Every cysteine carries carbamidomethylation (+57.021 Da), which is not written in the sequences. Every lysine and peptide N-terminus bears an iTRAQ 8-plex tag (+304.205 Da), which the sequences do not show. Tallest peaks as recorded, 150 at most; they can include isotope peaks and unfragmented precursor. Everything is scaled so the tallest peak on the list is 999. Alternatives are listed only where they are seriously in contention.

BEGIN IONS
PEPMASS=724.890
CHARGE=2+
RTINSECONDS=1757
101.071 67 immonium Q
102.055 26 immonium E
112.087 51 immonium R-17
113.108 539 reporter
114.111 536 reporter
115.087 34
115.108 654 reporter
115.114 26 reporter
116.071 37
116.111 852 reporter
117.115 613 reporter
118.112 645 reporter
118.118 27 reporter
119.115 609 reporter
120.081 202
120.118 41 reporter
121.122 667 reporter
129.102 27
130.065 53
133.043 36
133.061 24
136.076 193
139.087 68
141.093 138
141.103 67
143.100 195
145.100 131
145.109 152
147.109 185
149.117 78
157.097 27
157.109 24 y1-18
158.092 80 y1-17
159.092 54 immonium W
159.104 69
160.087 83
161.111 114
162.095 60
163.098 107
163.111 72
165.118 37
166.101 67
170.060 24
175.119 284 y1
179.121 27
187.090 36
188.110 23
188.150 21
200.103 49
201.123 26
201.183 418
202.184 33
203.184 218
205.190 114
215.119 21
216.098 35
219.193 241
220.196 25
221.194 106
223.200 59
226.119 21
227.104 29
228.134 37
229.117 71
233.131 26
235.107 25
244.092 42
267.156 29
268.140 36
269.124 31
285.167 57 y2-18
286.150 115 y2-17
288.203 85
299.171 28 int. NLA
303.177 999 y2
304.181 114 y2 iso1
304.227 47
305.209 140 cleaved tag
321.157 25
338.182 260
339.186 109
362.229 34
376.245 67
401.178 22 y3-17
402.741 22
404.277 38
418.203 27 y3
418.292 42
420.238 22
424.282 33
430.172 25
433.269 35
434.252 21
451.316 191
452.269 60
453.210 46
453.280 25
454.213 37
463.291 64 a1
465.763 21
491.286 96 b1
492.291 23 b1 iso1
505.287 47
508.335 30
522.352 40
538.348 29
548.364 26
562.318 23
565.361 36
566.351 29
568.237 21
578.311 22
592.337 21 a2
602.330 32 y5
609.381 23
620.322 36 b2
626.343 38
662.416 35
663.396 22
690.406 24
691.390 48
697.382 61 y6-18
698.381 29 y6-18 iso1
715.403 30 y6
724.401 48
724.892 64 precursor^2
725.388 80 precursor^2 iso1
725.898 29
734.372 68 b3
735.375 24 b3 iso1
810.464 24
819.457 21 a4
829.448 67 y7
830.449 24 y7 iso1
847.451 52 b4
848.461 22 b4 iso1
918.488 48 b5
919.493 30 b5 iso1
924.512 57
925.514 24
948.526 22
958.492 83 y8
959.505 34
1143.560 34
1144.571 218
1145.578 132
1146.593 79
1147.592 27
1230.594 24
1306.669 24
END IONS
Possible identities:
1. WENLAIDQR - 99%
Mods: only the fixed ones
Monoisotopic mass: 1447.7726 Da
Taxon: Microcystis aeruginosa

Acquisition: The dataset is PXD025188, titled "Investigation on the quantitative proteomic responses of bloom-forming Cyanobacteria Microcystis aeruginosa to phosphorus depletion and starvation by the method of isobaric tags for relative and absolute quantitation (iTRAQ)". The origin of the sample is Microcystis aeruginosa. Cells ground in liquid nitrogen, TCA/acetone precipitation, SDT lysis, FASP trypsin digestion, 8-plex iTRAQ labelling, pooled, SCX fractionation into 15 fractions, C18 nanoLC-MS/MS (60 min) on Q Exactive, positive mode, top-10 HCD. Sample details: strain: FACHB-905; material: cells; medium: BG-11 with varied phosphorus; time: 7 days; mixed conditions: phosphorus 5.4 mg/L (2 replicates), 0.054 mg/L (3 replicates), 0 mg/L (3 replicates); fraction: SCX fraction 5. The proteins underwent trypsin digestion. Fragment spectra were generated by HCD and measured on Q Exactive HF.